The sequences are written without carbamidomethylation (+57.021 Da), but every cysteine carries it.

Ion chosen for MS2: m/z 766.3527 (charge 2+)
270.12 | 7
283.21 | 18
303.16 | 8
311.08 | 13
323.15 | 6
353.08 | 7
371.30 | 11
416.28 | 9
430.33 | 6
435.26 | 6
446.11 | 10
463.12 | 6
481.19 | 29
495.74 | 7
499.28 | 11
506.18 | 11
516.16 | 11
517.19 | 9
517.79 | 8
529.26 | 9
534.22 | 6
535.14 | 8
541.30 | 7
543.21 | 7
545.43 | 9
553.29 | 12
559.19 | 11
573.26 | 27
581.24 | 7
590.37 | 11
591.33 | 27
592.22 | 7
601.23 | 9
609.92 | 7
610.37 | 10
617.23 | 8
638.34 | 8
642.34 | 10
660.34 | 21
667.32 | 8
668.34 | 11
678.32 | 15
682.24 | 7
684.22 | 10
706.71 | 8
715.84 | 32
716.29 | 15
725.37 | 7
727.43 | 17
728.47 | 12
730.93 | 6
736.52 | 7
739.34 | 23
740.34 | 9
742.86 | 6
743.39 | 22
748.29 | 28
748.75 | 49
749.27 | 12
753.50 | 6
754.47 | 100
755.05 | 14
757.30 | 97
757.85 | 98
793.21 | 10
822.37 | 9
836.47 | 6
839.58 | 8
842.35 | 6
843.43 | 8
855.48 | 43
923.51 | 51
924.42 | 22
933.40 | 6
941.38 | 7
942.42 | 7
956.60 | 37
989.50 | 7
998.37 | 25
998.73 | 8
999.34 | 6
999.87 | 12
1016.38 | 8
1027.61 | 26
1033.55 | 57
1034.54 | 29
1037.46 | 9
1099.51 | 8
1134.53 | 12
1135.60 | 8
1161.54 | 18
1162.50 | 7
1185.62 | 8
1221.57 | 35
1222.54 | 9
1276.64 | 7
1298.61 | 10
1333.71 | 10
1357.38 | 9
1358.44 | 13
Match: FYSTPDEFAEAVR, fairly confident, 90%
Intensity explained: 21%
Bonds covered: 4 of 12
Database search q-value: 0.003
Source protein: Bromo domain-containing protein (AB1Y20_020701, A0AB34JYT2)
Protein's organism: Prymnesium parvum
Precursor neutral mass: 1530.691 Da
Stretches of unproven order: F1-Y2, P5-F8, A9-R13
Fragment ions: y5 at 545.43, y9 at 1033.55, y10 at 1134.53, y11 at 1221.57, b2 at 311.08, b4 at 499.28, b4-18 at 481.19, b7-18 at 822.37, a2 at 283.21, precursor-18^2+ at 757.30, y9 iso1 at 1034.54, y10 iso1 at 1135.60, y11 iso1 at 1222.54

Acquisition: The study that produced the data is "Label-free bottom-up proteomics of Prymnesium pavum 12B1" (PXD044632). Source organism: Prymnesium parvum. Recorded for this sample: strain: 12B1; material: lyophilized cell pellet; extract: tryptic peptides (urea/SDS lysate). Protein digestion was performed with trypsin. Spectra were acquired by CID fragmentation; the instrument was Orbitrap Fusion. Fragment m/z values are accurate only to about 0.5.